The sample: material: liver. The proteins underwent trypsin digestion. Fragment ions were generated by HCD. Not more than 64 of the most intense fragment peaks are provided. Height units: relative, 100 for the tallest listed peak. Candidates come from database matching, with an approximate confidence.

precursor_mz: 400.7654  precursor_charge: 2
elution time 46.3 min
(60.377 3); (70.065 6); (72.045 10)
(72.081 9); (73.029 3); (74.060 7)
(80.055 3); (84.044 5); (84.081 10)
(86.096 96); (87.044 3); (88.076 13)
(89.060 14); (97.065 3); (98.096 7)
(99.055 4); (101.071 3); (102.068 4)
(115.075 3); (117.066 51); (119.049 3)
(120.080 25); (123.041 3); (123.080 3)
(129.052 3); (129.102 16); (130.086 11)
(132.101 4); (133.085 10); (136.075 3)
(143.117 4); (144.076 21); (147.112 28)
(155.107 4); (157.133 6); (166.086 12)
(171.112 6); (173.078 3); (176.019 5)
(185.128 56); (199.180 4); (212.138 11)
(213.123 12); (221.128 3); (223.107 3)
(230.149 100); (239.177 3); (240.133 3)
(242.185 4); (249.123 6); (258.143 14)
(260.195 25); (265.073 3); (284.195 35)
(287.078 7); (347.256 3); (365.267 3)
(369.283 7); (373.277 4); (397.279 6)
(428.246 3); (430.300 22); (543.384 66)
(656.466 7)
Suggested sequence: [Carbamidomethyl]-SILGLLK, probability 0.85 or something else, probability 0.15
Molecular formula: C37H69N9O10
Backbone bonds with an ion: 6 of 6
Measured neutral mass: 799.516 Da
Order taken from the database: none
Labelled peaks:
immonium K-NH3	84.08
immonium L/I	86.10
a1	117.07
y1-H2O	129.10
y1-NH3	130.09
int(LG-CO)	143.12
y1	147.11
int(LG)	171.11
a2	230.15
b2-H2O	240.13
y2-H2O	242.19
b2	258.14
y2	260.20
int(ILG)	284.20
y3	373.28
int(ILGL)	397.28
b4	428.25
y4	430.30
y5	543.38
y6	656.47